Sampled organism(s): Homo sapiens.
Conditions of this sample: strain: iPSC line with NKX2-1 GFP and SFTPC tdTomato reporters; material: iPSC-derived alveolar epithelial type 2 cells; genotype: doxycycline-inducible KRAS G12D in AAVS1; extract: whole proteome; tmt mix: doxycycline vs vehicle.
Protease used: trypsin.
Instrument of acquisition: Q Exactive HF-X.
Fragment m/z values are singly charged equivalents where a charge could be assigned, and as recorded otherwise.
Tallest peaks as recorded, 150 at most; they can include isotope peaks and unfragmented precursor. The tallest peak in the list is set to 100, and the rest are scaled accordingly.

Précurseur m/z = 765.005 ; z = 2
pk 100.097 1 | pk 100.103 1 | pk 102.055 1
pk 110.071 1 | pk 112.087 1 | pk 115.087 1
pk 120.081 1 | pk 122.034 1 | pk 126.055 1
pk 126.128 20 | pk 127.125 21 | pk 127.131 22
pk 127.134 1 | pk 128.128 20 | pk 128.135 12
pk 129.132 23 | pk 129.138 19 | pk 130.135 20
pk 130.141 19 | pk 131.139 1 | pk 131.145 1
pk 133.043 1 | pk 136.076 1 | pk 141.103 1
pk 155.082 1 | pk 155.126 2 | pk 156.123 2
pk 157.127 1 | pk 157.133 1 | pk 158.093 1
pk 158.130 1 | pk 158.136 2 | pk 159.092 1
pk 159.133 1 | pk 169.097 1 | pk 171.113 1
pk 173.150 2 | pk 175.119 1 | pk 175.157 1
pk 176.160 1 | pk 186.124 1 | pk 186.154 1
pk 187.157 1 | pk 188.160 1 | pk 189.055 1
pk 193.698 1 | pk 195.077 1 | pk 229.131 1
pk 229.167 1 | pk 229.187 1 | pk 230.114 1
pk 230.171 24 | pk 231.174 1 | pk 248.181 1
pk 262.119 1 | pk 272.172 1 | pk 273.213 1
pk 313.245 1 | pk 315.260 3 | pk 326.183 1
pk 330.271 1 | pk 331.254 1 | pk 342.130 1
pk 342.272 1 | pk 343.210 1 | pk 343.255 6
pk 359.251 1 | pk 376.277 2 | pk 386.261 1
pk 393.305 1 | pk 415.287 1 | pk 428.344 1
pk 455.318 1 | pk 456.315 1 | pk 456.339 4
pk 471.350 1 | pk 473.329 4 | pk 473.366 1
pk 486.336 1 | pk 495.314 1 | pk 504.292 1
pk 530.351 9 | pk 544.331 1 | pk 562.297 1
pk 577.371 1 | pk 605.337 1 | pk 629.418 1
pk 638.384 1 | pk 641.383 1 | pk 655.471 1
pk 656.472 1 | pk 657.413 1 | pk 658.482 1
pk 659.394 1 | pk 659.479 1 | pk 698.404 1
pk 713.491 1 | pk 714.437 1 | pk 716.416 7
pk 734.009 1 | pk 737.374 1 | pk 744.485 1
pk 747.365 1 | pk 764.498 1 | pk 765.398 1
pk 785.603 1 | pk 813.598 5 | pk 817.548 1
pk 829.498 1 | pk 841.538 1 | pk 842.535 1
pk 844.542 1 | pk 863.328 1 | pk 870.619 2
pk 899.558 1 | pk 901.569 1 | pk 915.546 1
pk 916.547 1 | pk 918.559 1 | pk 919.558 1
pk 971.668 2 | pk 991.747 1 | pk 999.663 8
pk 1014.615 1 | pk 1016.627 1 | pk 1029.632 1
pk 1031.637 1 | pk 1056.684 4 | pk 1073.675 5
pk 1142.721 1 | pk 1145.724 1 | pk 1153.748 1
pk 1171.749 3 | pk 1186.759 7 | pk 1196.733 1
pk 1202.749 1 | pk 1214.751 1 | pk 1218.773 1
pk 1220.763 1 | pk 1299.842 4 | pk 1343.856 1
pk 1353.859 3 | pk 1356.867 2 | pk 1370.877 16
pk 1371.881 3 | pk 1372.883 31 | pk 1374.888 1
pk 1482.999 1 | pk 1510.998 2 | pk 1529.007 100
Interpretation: [+229.1629]-LLK[+229.1629]GEGPK[+229.1629] (confidence 0.99)
Modified residues: a TMT 6/10/11-plex tag on the N-terminus, a TMT 6/10/11-plex tag on K3 and a TMT 6/10/11-plex tag on K8
Elemental formula: C62[13C]12H128N13[15N]3O17
Intensity explained: 78%
Cleavages seen: 7 of 7
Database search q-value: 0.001
Source protein: Cellular retinoic acid-binding protein 2 (CRABP2, P29373)
Protein positions: 100-107
Organism: Homo sapiens
Stretches of unproven order: none
Peaks accounted for: {"376.277": "y1", "473.329": "y2", "530.351": "y3", "659.394": "y4", "716.416": "y5", "1073.675": "y6", "1186.759": "y7", "343.255": "b1", "456.339": "b2", "813.598": "b3", "870.619": "b4", "999.663": "b5", "1056.684": "b6", "1153.748": "b7", "577.371": "b7^2+", "359.251": "y1-NH3", "455.318": "y2-H2O", "641.383": "y4-H2O", "698.404": "y5-H2O", "315.260": "a1", "428.344": "a2", "785.603": "a3", "971.668": "a5", "1529.007": "precursor", "544.331": "int. K[+229.1629]GE", "657.413": "int. LK[+229.1629]GE", "102.055": "E immonium", "230.171": "cleaved tag", "126.128": "reporter ion", "127.125": "reporter ion", "127.131": "reporter ion", "127.134": "reporter ion", "128.128": "reporter ion", "128.135": "reporter ion", "129.132": "reporter ion", "129.138": "reporter ion", "130.135": "reporter ion", "130.141": "reporter ion", "131.139": "reporter ion", "131.145": "reporter ion", "231.174": "cleaved tag iso1"}